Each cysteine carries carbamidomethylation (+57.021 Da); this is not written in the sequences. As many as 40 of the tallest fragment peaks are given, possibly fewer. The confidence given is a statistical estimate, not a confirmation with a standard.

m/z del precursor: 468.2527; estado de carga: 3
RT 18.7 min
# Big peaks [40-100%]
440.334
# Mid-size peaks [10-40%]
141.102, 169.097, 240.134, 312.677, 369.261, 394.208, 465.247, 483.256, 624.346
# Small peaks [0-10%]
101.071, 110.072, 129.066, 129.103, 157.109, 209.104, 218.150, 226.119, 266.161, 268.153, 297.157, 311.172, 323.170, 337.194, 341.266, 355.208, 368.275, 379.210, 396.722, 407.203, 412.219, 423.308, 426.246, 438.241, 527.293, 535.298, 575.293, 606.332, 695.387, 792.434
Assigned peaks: 101.071 -> a2 | 110.072 -> imm. H | 129.066 -> b2 | 218.150 -> y2 | 226.119 -> b3 | 240.134 -> int APA | 297.157 -> b4 | 311.172 -> int APAA | 312.677 -> y6 2+ | 355.208 -> y3 | 396.722 -> y8 2+ | 407.203 -> int PTAH | 412.219 -> int PAAAT | 426.246 -> y4 | 483.256 -> int PAAATA | 527.293 -> y5 | 535.298 -> int PTAHK | 575.293 -> int PAPTAH | 606.332 -> y6-H2O | 624.346 -> y6 | 695.387 -> y7 | 792.434 -> y8
Sequence: GAPAAATAPAPTAHKA, probability 0.99
PTMs: none; Calculated monoisotopic mass: 1401.7365 Da; Precursor mass error: -0.1 ppm; Matched intensity: 42%; Bond coverage: 10 of 15; From protein: Histone H1.10 (H1-10, Q92522); Location: 129-144; Measured neutral mass: 1401.736 Da

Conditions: The analysed material came from Homo sapiens. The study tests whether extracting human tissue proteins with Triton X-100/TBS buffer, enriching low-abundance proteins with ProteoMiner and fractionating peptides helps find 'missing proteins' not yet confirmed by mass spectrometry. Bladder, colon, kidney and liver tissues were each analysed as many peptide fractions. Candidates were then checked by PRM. The sample: material: liver tissue; method: LC-MS/MS, Q Exactive HF. Fragment ions were generated by HCD.